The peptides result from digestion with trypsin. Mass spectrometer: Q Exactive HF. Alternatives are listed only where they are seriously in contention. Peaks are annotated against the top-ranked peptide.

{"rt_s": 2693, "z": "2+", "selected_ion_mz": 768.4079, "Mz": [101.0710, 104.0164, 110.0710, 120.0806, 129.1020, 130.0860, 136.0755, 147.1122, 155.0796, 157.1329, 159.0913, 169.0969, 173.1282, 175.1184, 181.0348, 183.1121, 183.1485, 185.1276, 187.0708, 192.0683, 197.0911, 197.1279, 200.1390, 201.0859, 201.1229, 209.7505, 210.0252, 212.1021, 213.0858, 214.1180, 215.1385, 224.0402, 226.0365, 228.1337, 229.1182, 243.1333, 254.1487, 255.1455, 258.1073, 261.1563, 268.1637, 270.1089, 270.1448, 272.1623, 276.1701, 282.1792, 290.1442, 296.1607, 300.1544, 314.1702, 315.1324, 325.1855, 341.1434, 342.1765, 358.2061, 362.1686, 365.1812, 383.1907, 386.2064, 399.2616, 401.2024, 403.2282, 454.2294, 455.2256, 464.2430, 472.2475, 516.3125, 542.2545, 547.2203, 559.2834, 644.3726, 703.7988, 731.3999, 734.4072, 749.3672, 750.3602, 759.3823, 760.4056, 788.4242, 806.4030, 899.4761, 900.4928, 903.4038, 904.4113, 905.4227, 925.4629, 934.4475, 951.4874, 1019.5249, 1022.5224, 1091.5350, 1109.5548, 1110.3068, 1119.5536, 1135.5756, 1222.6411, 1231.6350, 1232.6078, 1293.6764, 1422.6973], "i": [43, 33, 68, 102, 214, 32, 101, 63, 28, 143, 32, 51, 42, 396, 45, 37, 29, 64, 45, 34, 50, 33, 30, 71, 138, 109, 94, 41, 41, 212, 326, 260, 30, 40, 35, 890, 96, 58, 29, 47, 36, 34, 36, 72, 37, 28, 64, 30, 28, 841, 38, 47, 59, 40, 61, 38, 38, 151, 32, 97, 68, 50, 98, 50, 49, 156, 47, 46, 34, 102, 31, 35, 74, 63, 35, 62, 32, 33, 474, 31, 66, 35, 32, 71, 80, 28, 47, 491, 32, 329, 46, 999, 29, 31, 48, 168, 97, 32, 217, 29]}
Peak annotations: 175.1184 y1 | 290.1442 y2 | 403.2282 y3 | 516.3125 y4 | 644.3726 y5 | 731.3999 y6 | 788.4242 y7 | 951.4874 y8 | 1022.5224 y9 | 1109.5548 y10 | 1222.6411 y11 | 1293.6764 y12 | 243.1333 b2 | 314.1702 b3 | 386.2064 y3-NH3 | 1091.5350 y10-H2O | 296.1607 b3-H2O | 215.1385 a2 | 157.1329 AI-CO internal | 173.1282 IS-CO internal | 183.1121 IS-H2O internal | 185.1276 AI internal | 201.0859 EA internal | 201.1229 IS internal | 229.1182 LD internal | 401.2024 EAIS internal | 101.0710 imm(Q) | 136.0755 imm(Y)
Match: IEAISAYGSQLLDR (confidence 99%)
Modifications: none
Calculated monoisotopic mass: 1534.7991 Da
Precursor error: +1.4 ppm
Explained intensity: 59%
Bonds covered: 12 of 13
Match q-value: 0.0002